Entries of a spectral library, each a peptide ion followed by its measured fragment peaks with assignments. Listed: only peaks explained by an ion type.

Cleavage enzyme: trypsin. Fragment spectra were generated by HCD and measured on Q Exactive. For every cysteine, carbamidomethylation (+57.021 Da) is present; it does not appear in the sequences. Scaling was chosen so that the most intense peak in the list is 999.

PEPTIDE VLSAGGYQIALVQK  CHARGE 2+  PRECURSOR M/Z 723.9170
[101.071, 166] [Q immonium] [129.102, 410] [y1-18] [130.086, 204] [y1-17] [136.075, 348] [Y immonium] [147.112, 330] [y1] [185.164, 999] [a2] [213.159, 585] [b2] [258.144, 178] [y2-17] [275.171, 183] [y2] [282.180, 137] [b3-18]
[300.191, 135] [b3] [374.240, 257] [y3] [487.320, 170] [y4] [558.360, 263] [y5] [671.447, 185] [y6] [799.506, 168] [y7] [1019.590, 166] [y9] [1076.609, 430] [y10] [1147.649, 207] [y11] [1234.677, 573] [y12]
Match probability: 0.99

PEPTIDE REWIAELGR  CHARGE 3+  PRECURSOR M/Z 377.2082
[84.045, 106] [E-18 immonium] [86.097, 999] [L/I immonium] [102.055, 101] [E immonium] [112.087, 58] [R-17 immonium] [158.092, 67] [y1-17] [173.092, 80] [int(AE-28)] [175.118, 255] [y1] [201.086, 65] [int(AE)] [215.113, 73] [y2-17] [232.140, 211] [y2]
[236.618, 44] [b3^2+] [286.151, 101] [b2] [328.197, 27] [y3-17] [345.223, 363] [y3] [444.236, 123] [a3] [456.251, 97] [y4-18] [472.228, 430] [b3] [474.265, 339] [y4] [545.302, 403] [y5] [557.317, 160] [a4]
[585.311, 302] [b4] [656.349, 111] [b5]
Match probability: 0.99